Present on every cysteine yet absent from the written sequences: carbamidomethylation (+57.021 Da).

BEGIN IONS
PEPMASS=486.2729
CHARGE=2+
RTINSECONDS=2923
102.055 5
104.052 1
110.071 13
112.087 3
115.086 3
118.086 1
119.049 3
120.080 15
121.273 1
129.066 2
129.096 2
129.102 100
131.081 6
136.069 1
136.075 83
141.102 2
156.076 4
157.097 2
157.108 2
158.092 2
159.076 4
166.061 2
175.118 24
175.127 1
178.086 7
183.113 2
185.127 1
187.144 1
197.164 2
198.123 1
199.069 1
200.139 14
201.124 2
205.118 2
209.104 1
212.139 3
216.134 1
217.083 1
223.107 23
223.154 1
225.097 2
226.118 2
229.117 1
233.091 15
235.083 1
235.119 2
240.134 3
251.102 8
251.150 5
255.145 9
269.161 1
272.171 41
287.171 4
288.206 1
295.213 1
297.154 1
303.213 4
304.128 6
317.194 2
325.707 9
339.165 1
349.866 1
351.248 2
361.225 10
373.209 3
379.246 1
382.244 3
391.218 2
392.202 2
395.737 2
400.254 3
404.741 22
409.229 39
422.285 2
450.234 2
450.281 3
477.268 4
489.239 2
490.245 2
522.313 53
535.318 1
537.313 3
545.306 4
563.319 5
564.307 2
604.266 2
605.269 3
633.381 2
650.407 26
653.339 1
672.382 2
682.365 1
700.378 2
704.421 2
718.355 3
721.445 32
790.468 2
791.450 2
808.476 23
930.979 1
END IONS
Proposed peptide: YSAKIHPR
How sure: 0.99
PTMs: none; Formula: C44H70N14O11; Explained intensity: 71%; Bonds covered: 7 of 7; Measured neutral mass: 970.531 Da; Cleavage: one end was not made by the enzyme; Order not shown by the fragments: none
Annotation: 136.075 -> imm Y; 522.313 -> y4; 272.171 -> y2; 409.229 -> y3; 721.445 -> y6; 650.407 -> y5; 175.118 -> y1; 223.107 -> a2; 808.476 -> y7; 404.741 -> y7++; 233.091 -> b2-H2O; 200.139 -> int AK; 110.071 -> imm H; 361.225 -> y6++; 255.145 -> y2-NH3; 325.707 -> y5++; 251.102 -> b2; 131.081 -> int SA-CO; 304.128 -> b3-H2O; 251.150 -> int IH; 563.319 -> b5; 477.268 -> p-H2O++; 545.306 -> b5-H2O; 287.171 -> int SAK; 159.076 -> int SA; 400.254 -> int SAKI; 112.087 -> imm R-NH3; 450.281 -> int AKIH; 700.378 -> b6; 235.119 -> int HP; 391.218 -> y3-H2O; 395.737 -> y7-H2O++; 790.468 -> y7-H2O; 450.234 -> b4; 392.202 -> y3-NH3; 704.421 -> y6-NH3; 157.108 -> y1-H2O; 672.382 -> a6; 791.450 -> y7-NH3; 633.381 -> y5-NH3; 158.092 -> y1-NH3; 317.194 -> y5-NH3++; 269.161 -> int SAK-H2O; 379.246 -> int KIH; 682.365 -> b6-H2O; 223.154 -> int IH-CO; 535.318 -> a5

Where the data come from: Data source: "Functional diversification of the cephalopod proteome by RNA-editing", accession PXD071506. Species in the dataset: Homo sapiens and Doryteuthis pealeii. enzyme=trypsin. Tandem mass spectra were obtained on Orbitrap Exploris 480 by means of HCD fragmentation.